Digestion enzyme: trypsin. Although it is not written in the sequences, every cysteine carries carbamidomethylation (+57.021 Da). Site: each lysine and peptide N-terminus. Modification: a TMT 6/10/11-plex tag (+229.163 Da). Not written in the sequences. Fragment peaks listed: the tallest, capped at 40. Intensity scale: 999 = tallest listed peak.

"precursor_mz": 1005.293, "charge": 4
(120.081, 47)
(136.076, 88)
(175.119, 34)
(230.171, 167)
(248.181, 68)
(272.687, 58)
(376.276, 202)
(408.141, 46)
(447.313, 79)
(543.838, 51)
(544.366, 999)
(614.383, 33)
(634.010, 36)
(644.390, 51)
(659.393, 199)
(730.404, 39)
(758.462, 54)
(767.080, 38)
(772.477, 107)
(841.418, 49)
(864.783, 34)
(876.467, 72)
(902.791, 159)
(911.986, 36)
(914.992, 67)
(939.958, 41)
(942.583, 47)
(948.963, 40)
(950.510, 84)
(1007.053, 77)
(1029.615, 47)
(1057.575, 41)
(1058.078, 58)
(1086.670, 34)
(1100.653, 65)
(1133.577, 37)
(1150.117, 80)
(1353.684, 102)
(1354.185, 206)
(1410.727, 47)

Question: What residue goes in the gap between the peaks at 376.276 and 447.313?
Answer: The separation is 71.037, consistent with alanine (A) at residue mass 71.037.

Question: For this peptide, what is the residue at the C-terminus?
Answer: K, that is, lysine.

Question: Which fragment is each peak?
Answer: y1 (376.276); y2 (447.313); y3 (544.366); y3++ (272.687); y4 (659.393); y5 (772.477); y7 (942.583); y8 (1029.615); y9 (1100.653); b3 (614.383); b5 (1086.670); b5++ (543.838); b11++ (914.992); b12++ (950.510); b12+++ (634.010); b13++ (1007.053); b14++ (1057.575); b16++ (1150.117); b16+++ (767.080); b19++ (1353.684); b19+++ (902.791); internal-YED (408.141); F immonium (120.081); Y immonium (136.076); intact tag (230.171); b14++ iso1 (1058.078); b19++ iso1 (1354.185)

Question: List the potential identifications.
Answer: LRDKDFNFGYNALTGQYEDLVASGILDPAK
Match probability: 0.99

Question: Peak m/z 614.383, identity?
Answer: The signal at m/z 614.383 is annotated b3: the first 3 residues (LRD), charge 1+.

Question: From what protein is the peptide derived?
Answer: Chaperonin GroEL 2 (groEL2, Q5N3T6, Synechococcus sp.), residues 470 to 499.

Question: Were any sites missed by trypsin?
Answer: 2 (after R2 and K4).